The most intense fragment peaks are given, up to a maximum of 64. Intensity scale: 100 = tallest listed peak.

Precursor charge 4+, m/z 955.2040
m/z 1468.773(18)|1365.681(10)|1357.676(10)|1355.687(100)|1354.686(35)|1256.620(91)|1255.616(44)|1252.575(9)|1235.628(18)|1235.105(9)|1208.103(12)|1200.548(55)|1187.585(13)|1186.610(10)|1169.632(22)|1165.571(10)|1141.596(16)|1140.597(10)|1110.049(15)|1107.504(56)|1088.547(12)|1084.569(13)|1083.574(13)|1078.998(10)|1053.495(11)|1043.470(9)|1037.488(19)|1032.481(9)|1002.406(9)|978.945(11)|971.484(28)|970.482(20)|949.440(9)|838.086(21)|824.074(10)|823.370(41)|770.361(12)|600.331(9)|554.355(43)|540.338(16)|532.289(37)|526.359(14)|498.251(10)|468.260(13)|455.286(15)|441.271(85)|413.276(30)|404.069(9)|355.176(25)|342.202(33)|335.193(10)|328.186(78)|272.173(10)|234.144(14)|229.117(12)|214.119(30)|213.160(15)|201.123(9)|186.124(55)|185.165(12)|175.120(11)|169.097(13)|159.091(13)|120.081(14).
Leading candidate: no peptide assigned
Neutral mass: 3816.787 Da

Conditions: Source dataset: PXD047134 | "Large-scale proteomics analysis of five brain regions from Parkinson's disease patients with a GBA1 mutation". Sample species: Homo sapiens. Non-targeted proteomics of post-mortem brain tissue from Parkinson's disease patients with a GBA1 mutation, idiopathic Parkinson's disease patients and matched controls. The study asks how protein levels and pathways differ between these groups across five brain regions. Peptides were produced with trypsin as the protease. The spectra come from Q Exactive HF, and fragmentation was by HCD.